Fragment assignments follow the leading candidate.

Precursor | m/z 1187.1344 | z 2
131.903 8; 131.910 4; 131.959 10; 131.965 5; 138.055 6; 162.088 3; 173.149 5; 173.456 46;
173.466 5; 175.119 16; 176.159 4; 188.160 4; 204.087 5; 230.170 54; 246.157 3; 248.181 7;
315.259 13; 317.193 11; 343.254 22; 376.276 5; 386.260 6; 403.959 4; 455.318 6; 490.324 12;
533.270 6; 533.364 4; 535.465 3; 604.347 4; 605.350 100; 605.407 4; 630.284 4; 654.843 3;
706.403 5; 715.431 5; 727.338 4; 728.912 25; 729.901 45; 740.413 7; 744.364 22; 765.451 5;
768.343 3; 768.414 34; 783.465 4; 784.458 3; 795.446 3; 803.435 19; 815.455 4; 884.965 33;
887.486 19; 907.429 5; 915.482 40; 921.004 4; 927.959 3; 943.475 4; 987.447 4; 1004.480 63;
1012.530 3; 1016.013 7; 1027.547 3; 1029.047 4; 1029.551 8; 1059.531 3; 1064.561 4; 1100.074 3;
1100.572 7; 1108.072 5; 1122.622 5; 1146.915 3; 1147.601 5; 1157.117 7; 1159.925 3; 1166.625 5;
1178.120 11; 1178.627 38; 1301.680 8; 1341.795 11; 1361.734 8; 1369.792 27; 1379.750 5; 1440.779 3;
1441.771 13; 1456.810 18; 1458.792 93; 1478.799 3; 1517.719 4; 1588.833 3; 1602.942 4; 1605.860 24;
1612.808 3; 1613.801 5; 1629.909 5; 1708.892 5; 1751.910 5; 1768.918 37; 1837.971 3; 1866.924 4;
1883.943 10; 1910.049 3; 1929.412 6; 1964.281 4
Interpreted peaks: 175.119 -> y1, 246.157 -> y2, 317.193 -> y3, 533.270 -> y5, 744.364 -> y7, 907.429 -> y8, 1004.480 -> y9, 1361.734 -> y10, 1458.792 -> y11, 729.901 -> y11²⁺, 1605.860 -> y12, 803.435 -> y12²⁺, 1768.918 -> y13, 884.965 -> y13²⁺, 1883.943 -> y14, 1016.013 -> y15²⁺, 343.254 -> b1, 490.324 -> b2, 605.350 -> b3, 768.414 -> b4, 915.482 -> b5, 1012.530 -> b6, 1369.792 -> b7, 1629.909 -> b9, 815.455 -> b9²⁺, 921.004 -> b11²⁺, 1029.047 -> b13²⁺, 1064.561 -> b14²⁺, 1100.074 -> b15²⁺, 630.284 -> y6-NH3, 727.338 -> y7-NH3, 987.447 -> y9-NH3, 1440.779 -> y11-H2O, 1441.771 -> y11-NH3, 1588.833 -> y12-NH3, 1751.910 -> y13-NH3, 1866.924 -> y14-NH3, 315.259 -> a1, 887.486 -> a5, 1341.795 -> a7, 1178.120 -> p-H2O²⁺, 1178.627 -> p-NH3²⁺, 455.318 -> int PK[TMT6plex], 715.431 -> int PK[TMT6plex]PY, 765.451 -> int YFPK[TMT6plex], 230.170 -> whole tag, 1029.551 -> b13²⁺ isotope, 1100.572 -> b15²⁺ isotope
Peptide candidates:
  [TMT6plex]-LFDYFPK[TMT6plex]PYPNSEAAR | 0.99
Chemical formula: C107[13C]8H167N23[15N]2O29; Bond coverage: 13 of 15; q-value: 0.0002; Species: Homo sapiens; Measured neutral mass: 2372.254 Da; Residues the ladder does not order: P10-N11, S12-E13

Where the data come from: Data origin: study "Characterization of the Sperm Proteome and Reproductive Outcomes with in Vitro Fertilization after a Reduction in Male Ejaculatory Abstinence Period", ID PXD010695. organism=Homo sapiens. Sample conditions: material: sperm from semen; clinical group: normal. The digesting enzyme was trypsin. The measurements used Orbitrap Fusion as the mass spectrometer and HCD for fragmentation.